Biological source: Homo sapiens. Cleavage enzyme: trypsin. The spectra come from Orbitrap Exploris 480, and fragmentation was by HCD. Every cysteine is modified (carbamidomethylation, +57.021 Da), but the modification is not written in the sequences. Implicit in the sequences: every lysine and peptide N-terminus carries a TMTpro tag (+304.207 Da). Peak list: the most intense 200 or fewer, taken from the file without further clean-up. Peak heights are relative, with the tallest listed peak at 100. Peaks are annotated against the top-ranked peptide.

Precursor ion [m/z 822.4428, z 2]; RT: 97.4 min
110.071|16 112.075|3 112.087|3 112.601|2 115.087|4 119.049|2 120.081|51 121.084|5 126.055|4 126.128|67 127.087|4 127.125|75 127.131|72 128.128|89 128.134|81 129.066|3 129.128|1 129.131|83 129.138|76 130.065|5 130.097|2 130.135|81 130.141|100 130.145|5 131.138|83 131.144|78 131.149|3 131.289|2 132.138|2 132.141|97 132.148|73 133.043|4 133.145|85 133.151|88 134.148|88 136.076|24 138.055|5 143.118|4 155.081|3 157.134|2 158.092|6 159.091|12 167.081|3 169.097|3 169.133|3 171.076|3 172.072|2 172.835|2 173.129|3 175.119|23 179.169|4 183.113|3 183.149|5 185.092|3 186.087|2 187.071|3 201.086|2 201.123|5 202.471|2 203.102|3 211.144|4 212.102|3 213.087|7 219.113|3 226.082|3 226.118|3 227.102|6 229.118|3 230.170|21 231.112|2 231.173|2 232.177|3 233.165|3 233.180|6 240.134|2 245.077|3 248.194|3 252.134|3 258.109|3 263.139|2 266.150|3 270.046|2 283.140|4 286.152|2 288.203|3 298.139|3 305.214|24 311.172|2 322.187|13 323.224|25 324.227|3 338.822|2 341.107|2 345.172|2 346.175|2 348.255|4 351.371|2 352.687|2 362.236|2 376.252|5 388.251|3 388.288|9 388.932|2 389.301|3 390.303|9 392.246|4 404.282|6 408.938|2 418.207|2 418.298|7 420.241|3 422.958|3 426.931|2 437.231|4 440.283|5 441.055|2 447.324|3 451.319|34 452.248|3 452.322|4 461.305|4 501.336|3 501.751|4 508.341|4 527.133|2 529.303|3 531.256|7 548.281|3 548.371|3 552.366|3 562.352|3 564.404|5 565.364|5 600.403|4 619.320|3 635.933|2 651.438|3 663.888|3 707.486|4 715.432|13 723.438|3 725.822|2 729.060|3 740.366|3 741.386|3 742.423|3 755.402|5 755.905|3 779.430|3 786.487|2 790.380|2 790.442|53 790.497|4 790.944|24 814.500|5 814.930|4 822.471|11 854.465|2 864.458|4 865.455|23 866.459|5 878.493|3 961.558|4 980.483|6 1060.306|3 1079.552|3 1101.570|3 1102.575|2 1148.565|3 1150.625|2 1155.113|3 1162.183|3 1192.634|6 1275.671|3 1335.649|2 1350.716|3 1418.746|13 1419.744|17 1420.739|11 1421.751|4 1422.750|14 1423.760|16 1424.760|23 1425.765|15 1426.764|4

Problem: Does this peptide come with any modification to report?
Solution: Yes, it carries oxidation on M1.

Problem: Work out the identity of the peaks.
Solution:
m/z 175.119: y1
m/z 322.187: y2
m/z 548.281: y4
m/z 619.320: y5
m/z 865.455: y7
m/z 980.483: y8
m/z 1079.552: y9
m/z 1192.634: y10
m/z 452.248: b1
m/z 779.430: b4
m/z 878.493: b5
m/z 158.092: y1-NH3
m/z 531.256: y4-NH3
m/z 501.336: b2-CH4SO
m/z 600.403: b3-CH4SO
m/z 715.432: b4-CH4SO
m/z 814.500: b5-CH4SO
m/z 790.442: precursor-CH4SO²⁺
m/z 298.139: internal APE
m/z 112.087: imm(R-NH3)
m/z 120.081: imm(F)
m/z 305.214: tag ion
m/z 126.128: tag reporter
m/z 127.125: tag reporter
m/z 127.131: tag reporter
m/z 128.128: tag reporter
m/z 128.134: tag reporter
m/z 129.128: tag reporter
m/z 129.131: tag reporter
m/z 129.138: tag reporter
m/z 130.135: tag reporter
m/z 130.141: tag reporter
m/z 130.145: tag reporter
m/z 131.138: tag reporter
m/z 131.144: tag reporter
m/z 131.149: tag reporter
m/z 132.138: tag reporter
m/z 132.141: tag reporter
m/z 132.148: tag reporter
m/z 133.145: tag reporter
m/z 133.151: tag reporter
m/z 134.148: tag reporter
m/z 121.084: imm(F) isotope
m/z 790.944: precursor-CH4SO²⁺ isotope
m/z 866.459: y7 isotope

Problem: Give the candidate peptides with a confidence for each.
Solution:
1. M(+15.99)LVDVFAPEFR [0.99]

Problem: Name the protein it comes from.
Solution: WASH complex subunit 4 (WASHC4, Q2M389), residues 993 to 1003.

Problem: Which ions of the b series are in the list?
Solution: b1, b4 and b5.

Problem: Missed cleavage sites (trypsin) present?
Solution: There are none.